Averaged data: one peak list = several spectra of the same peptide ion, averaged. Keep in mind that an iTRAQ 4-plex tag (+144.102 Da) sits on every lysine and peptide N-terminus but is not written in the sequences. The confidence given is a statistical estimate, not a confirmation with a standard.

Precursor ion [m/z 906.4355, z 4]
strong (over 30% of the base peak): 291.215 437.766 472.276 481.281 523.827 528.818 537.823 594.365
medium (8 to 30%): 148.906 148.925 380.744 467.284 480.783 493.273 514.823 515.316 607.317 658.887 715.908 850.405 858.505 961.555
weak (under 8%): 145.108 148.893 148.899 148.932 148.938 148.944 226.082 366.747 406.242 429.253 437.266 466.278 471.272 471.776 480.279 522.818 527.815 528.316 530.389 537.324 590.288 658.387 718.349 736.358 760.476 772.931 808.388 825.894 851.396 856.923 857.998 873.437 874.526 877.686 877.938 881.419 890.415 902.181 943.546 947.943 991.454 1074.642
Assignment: IKTENSLLENNSNENKS[+79.9663]ETDNENSDK, toss-up; alternatively IKTENSLLENNSNENKSET[+79.9663]DNENSDK, long shot
These differ only in where the modification sits.
Ions assigned for the leading candidate: whole tag (145.108), y1 (291.215), b4++ (380.744), y2 (406.242), b5-NH3++ (429.253), b5++ (437.766), b6-H2O++ (472.276), b6++ (481.281), y3 (493.273), b7-H2O++ (528.818), b2 (530.389), b7++ (537.823), y4-NH3 (590.288), b8++ (594.365), y4 (607.317), b9++ (658.887), b10++ (715.908), y5-H2O (718.349), y5 (736.358), b4 (760.476), b11++ (772.931), y12-H3PO4++ (825.894), y6 (850.405), y6 isotope (851.396), b5 (874.526), y13-H3PO4++ (890.415), parent-NH3++++ (902.181), b6-H2O (943.546), b6 (961.555), b7 (1074.642)

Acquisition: Biological source: Plasmodium falciparum. Dissociation method: HCD.